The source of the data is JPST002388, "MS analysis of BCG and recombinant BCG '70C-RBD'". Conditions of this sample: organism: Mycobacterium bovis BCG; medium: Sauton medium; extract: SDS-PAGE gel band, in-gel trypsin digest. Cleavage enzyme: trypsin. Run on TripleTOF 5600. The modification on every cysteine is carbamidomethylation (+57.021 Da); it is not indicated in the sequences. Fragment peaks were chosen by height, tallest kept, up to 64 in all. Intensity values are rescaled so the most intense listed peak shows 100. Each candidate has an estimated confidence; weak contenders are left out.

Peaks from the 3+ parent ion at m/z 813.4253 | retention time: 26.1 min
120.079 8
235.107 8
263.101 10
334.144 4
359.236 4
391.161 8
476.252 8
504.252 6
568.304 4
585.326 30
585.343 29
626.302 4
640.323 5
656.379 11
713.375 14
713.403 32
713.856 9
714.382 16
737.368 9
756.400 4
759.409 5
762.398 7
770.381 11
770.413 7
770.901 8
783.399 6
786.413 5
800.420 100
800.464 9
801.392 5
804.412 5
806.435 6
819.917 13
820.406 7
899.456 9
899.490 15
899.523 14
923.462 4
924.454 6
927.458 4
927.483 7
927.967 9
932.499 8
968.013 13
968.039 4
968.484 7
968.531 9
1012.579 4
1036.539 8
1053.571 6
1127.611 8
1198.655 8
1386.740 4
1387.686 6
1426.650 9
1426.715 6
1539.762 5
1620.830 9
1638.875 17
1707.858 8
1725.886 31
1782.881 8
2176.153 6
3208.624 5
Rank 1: FDAGIAGAVLHSTADLVSGAPELAR [0.99]
PTMs: none | Molecular formula: C107H172N30O35 | Calculated monoisotopic mass: 2437.2601 Da | Precursor mass error: -2.5 ppm | Share of listed intensity explained: 68% | Bond coverage: 16 of 24 | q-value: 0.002 | Measured neutral mass: 2437.254 Da
Interpreted peaks:
mz,ion
120.08,Imm-F
235.11,a(2)
263.10,b(2)
334.14,b(3)
359.24,y(3)
391.16,b(4)
476.25,a(5)
504.25,b(5)
568.30,y(5)-NH3
585.34,y(5)
656.38,y(6)
713.40,y(7)
713.86,b(15)++
762.40,y(15)++
770.38,b(16)++
783.40,y(8)-NH3
800.42,y(8)
819.92,b(17)++
820.41,b(17)++ 13C
899.49,y(9)
923.46,y(19)-H2O++
927.48,b(20)++
932.50,y(19)++
968.01,y(20)++
968.53,y(20)++ 13C
1012.58,y(10)
1127.61,y(11)
1198.66,y(12)
1386.74,y(14)
1426.72,b(15)
1539.76,b(16)
1620.83,b(17)-H2O
1638.88,b(17)
1707.86,b(18)-H2O
1725.89,b(18)
1782.88,b(19)
2176.15,y(23)